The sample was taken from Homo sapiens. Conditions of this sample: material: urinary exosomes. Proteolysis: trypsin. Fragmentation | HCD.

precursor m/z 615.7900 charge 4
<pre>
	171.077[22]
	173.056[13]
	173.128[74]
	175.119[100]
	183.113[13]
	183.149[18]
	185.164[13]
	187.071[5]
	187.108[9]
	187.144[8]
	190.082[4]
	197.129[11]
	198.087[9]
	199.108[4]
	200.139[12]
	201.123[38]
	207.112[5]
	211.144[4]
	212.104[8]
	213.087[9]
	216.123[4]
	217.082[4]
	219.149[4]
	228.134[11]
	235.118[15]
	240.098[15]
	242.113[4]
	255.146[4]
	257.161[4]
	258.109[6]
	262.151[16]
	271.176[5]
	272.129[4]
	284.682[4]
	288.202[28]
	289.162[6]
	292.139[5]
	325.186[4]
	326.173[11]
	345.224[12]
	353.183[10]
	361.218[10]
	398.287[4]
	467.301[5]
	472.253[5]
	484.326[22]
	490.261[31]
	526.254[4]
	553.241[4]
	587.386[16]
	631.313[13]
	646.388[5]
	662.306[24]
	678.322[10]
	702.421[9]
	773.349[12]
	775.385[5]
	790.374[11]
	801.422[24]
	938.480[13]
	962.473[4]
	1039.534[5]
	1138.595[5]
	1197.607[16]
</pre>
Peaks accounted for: y1 = 175.119; y3 = 361.218; y4 = 490.261; y6 = 662.306; y7 = 790.374; b2 = 201.123; y2-NH3 = 257.161; y4-H2O = 472.253; y7-NH3 = 773.349; b2-H2O = 183.113; a2 = 173.128; int PGH = 292.139; int PGHPH = 526.254
Interpretation: SLFPGHPHSAYEQAFQGDESVR via the M+1 peak
Conf.: 0.90
Runners-up: none
Modified residues: none
Chemical formula: C109H155N31O35
Backbone bonds with an ion: 6 of 21
From protein: Prolow-density lipoprotein receptor-related protein 1 (LRP1, Q07954)
Location: 3880-3901
Observed mass: 2459.131 Da (M+1 peak)
Residues the ladder does not order: S1-L2, F3-F15, G17-D18, S20-V21